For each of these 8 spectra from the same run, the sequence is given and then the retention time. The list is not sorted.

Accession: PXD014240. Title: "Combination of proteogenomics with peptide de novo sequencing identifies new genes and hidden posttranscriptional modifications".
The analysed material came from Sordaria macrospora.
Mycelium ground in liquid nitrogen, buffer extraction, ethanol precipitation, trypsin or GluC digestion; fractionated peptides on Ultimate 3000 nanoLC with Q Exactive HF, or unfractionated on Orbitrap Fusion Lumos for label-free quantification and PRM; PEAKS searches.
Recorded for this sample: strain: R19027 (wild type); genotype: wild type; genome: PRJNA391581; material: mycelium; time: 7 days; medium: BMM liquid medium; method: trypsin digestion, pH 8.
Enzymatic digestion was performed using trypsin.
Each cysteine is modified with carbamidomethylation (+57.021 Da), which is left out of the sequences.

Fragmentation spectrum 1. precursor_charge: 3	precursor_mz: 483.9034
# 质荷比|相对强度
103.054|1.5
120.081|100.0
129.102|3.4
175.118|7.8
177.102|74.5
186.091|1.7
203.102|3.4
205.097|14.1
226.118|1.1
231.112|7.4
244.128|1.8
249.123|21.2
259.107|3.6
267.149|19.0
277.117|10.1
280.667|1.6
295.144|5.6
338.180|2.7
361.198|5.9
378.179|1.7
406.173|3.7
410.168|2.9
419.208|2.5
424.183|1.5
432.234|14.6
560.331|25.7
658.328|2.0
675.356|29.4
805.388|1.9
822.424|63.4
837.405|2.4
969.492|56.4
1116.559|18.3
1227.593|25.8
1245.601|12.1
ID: GFEFFFDKAWR - very high, 99%
Fragment ions:
120.081 immonium F
175.118 y1
177.102 a2
205.097 b2
244.128 int DK
249.123 int FE-CO
259.107 int FE-H2O
267.149 int FF-CO
277.117 int FE
280.667 y4 2+
295.144 int FF
338.180 y5 2+
361.198 y2
406.173 int FEF-H2O
410.168 int FFD
424.183 int FEF
432.234 y3
560.331 y4
658.328 y5-NH3
675.356 y5
822.424 y6
969.492 y7
1116.559 y8
1227.593 y9-H2O
1245.601 y9
Eluted at 74.0 min

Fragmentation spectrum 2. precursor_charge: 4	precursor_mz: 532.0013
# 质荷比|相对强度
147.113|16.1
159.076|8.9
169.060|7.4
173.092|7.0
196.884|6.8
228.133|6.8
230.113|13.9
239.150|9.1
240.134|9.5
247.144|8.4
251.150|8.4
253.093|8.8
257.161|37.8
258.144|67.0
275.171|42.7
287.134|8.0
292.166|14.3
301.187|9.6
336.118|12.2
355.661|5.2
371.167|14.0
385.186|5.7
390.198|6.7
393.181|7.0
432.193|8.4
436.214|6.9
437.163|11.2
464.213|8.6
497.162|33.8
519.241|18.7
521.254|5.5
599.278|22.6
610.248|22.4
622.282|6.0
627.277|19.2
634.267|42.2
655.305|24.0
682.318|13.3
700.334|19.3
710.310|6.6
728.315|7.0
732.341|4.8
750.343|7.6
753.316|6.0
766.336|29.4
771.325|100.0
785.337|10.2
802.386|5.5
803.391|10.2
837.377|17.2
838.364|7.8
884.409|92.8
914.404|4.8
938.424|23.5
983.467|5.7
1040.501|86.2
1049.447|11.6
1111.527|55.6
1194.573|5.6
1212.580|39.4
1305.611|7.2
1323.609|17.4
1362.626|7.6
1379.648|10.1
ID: YKDGYTGQTAGVLHDEDQK - very high, 99%
Fragment ions:
147.113 y1
159.076 int TG
173.092 int TA
228.133 int AGV
230.113 int QT
251.150 int LH
253.093 int HD
257.161 y2-H2O
258.144 y2-NH3
275.171 y2
287.134 int TGQ
292.166 b2
336.118 int DGY
355.661 b6-H2O 2+
390.198 y3
393.181 b7 2+
437.163 int DGYT
464.213 b4
497.162 int HDED
519.241 y4
599.278 a5
610.248 b5-NH3
627.277 b5
634.267 y5
710.310 b6-H2O
728.315 b6
753.316 y6-H2O
771.325 y6
785.337 b7
884.409 y7
983.467 y8
1040.501 y9
1111.527 y10
1194.573 y11-H2O
1212.580 y11
1323.609 y12-NH3
1379.648 y13-H2O
Eluted at 19.4 min

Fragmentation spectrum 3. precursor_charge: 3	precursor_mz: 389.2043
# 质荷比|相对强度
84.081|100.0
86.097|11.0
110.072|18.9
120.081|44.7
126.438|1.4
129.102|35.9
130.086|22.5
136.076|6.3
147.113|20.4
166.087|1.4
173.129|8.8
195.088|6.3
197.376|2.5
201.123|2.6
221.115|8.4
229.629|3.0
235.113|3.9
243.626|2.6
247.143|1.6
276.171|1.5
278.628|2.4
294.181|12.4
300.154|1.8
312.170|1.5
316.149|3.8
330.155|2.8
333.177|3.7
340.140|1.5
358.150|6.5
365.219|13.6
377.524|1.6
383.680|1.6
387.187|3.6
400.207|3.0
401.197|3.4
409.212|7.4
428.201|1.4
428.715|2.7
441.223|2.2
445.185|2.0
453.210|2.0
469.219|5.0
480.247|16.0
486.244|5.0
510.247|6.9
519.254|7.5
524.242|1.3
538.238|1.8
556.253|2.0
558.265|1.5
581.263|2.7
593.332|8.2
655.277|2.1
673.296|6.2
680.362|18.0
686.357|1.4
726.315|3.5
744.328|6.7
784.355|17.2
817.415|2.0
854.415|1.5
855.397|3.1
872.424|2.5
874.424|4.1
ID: KYGHSLDAFK - very high, 99%
Fragment ions:
84.081 immonium K-NH3
86.097 immonium L/I
110.072 immonium H
120.081 immonium F
129.102 y1-H2O
130.086 y1-NH3
136.076 immonium Y
147.113 y1
173.129 int SL-CO
195.088 int GH
201.123 int SL
235.113 b4-NH3 2+
243.626 b4 2+
276.171 y2-H2O
278.628 b5-NH3 2+
294.181 y2
300.154 int LDA
316.149 int SLD
358.150 int YGH
365.219 y3
387.187 int SLDA
400.207 y7-H2O 2+
401.197 b7 2+
409.212 y7 2+
428.201 b8-NH3 2+
428.715 y8-H2O 2+
445.185 int YGHS
453.210 int HSLD
469.219 b4-NH3
480.247 y4
486.244 b4
510.247 b9 2+
519.254 y9 2+
556.253 b5-NH3
593.332 y5
680.362 y6
686.357 b6
784.355 b7-NH3
817.415 y7
854.415 b8-H2O
855.397 b8-NH3
872.424 b8
Eluted at 10.7 min

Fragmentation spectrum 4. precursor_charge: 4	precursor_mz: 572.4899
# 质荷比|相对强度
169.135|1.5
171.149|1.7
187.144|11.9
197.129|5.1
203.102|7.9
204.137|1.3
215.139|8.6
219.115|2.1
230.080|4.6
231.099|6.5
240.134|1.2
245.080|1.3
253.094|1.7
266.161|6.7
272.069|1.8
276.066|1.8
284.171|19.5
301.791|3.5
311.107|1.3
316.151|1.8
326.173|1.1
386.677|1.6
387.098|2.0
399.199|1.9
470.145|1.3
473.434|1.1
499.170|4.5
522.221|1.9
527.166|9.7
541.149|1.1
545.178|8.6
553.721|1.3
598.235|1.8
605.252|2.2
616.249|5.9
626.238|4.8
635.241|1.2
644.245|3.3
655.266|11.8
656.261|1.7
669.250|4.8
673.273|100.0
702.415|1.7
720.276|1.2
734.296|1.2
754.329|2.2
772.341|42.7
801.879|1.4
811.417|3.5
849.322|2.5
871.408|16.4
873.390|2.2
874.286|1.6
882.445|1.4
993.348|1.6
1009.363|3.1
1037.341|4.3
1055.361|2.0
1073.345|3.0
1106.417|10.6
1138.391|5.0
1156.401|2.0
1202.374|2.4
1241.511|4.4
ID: LTECDEKDDYM(ox)VVGGCDHK - very high, 99%
Fragment ions:
187.144 a2
197.129 b2-H2O
203.102 int TE-CO
215.139 b2
231.099 int TE
253.094 int DH
266.161 y2-H2O
276.066 int CD
284.171 y2
311.107 int YM(ox)
326.173 b3-H2O
386.677 y7 2+
399.199 y3
470.145 int GCDH
522.221 int KDDY
553.721 b9 2+
598.235 y5-H2O
616.249 y5
626.238 b10-H2O 2+
635.241 b10 2+
655.266 y6-H2O
673.273 y6
754.329 y7-H2O
772.341 y7
871.408 y8
1106.417 b9
Eluted at 20.4 min

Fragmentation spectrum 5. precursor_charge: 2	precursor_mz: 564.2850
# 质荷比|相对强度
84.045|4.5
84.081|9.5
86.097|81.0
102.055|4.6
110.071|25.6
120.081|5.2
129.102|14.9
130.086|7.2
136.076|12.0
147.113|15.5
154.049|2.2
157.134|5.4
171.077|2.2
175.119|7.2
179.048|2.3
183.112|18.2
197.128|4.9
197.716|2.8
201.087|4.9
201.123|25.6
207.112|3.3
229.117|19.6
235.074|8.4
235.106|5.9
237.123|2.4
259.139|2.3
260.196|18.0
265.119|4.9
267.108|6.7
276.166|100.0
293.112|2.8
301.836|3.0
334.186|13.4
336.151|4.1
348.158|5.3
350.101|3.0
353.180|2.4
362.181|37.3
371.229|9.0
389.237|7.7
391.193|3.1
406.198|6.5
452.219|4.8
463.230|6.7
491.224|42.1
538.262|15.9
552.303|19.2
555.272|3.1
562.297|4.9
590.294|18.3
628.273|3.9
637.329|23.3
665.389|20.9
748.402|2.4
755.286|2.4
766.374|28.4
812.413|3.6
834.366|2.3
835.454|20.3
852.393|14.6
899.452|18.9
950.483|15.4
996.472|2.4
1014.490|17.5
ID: LDSM(ox)LYEIK - very high, 99%
Fragment ions:
84.045 immonium E-H2O
84.081 immonium K-NH3
86.097 immonium L/I
102.055 immonium E
129.102 y1-H2O
130.086 y1-NH3
136.076 immonium Y
147.113 y1
201.123 a2
229.117 b2
260.196 y2
348.158 int SM(ox)L
350.101 int DSM(ox)
371.229 y3-H2O
389.237 y3
406.198 int LYE
552.303 y4
555.272 p-H2O 2+
665.389 y5
812.413 y6
835.454 y7-CH4SO
899.452 y7
950.483 y8-CH4SO
996.472 y8-H2O
1014.490 y8
Eluted at 43.2 min

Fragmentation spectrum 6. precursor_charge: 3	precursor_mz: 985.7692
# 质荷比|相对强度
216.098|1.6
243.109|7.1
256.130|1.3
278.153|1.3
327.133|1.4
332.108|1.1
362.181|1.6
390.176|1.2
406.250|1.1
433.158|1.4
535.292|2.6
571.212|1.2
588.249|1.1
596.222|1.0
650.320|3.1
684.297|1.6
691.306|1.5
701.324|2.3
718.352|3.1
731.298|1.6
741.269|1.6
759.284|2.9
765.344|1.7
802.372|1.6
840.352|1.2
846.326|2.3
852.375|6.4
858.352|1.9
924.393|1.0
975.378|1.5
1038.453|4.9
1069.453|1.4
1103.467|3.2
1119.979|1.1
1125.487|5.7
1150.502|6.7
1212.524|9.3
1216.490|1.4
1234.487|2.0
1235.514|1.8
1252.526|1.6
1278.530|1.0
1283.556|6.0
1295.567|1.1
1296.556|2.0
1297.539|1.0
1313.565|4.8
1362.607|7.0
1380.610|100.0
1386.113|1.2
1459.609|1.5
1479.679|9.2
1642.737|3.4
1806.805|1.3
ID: NAGFTNITSEDYYVPASSWSDDEKMK - very high, 99%
Fragment ions:
216.098 int TN
243.109 b3
256.130 int PAS
278.153 y2
327.133 int YY
332.108 int SED
362.181 a4
390.176 b4
406.250 y3
433.158 int TSED
535.292 y4
650.320 y5
701.324 b7-NH3
718.352 b7
765.344 y6
802.372 b8-NH3
852.375 y7
1038.453 y8
1125.487 y9
1150.502 b11
1212.524 y10
1283.556 y11
1313.565 b12
1362.607 y12-H2O
1380.610 y12
1459.609 b13-NH3
1479.679 y13
1642.737 y14
Eluted at 63.8 min

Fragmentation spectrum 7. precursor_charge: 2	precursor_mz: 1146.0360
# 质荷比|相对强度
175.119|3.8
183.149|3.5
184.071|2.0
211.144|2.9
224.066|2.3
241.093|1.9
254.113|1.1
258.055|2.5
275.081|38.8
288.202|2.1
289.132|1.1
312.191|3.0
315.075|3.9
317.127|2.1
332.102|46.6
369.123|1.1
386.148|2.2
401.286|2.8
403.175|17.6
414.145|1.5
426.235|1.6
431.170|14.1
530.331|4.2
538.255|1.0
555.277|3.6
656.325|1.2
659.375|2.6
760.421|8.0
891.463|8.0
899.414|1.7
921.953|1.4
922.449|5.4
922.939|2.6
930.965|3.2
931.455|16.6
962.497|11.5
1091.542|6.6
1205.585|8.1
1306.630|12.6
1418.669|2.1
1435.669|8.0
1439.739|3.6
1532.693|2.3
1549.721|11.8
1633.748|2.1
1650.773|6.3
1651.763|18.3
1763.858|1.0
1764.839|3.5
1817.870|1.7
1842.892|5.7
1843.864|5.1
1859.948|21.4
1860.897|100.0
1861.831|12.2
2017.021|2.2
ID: NCGVPLTNETNEAMTEEIIR - very high, 99%
Fragment ions:
175.119 y1
183.149 int PL-CO
211.144 int PL
258.055 b2-NH3
275.081 b2
288.202 y2
312.191 int PLT
315.075 b3-NH3
317.127 int CGV
332.102 b3
401.286 y3
403.175 a4
414.145 b4-NH3
426.235 int PLTN
431.170 b4
530.331 y4
555.277 int PLTNE
656.325 int PLTNET
659.375 y5
760.421 y6
891.463 y7
921.953 y16-H2O 2+
922.449 y16-NH3 2+
930.965 y16 2+
962.497 y8
1091.542 y9
1205.585 y10
1306.630 y11
1418.669 y12-NH3
1435.669 y12
1532.693 y13-NH3
1549.721 y13
1633.748 y14-NH3
1650.773 y14
1763.858 y15
1842.892 y16-H2O
1843.864 y16-NH3
1860.897 y16
2017.021 y18
Eluted at 62.1 min

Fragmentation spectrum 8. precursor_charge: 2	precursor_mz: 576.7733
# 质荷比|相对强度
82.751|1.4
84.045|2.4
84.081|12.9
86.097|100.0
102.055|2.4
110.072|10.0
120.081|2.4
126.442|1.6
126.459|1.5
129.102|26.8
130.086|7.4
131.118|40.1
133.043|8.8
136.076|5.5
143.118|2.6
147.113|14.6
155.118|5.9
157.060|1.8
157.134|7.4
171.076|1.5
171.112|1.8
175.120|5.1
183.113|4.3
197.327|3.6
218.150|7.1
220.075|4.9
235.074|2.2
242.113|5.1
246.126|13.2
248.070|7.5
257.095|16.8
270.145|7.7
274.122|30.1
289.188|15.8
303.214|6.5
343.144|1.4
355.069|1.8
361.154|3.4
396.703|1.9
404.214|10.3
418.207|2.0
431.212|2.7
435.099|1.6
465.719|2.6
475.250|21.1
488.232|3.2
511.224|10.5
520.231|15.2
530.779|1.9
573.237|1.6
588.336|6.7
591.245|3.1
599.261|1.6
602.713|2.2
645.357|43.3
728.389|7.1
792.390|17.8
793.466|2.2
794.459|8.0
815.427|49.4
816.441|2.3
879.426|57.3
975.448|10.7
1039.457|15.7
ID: ICSM(ox)GLADAAK - very high, 99%
Fragment ions:
84.081 immonium K-NH3
86.097 immonium L/I
129.102 y1-H2O
130.086 y1-NH3
133.043 immonium C(cam)
143.118 int GL-CO
147.113 y1
171.112 int GL
218.150 y2
220.075 int CS-CO
235.074 int SM(ox)
246.126 a2
248.070 int CS
274.122 b2
289.188 y3
343.144 b3-H2O
361.154 b3
396.703 y8 2+
404.214 y4
431.212 y9-H2O 2+
475.250 y5
488.232 y10-CH4SO 2+
511.224 y10-H2O 2+
520.231 y10 2+
588.336 y6
645.357 y7
792.390 y8
815.427 y9-CH4SO
879.426 y9
1039.457 y10
Eluted at 18.4 min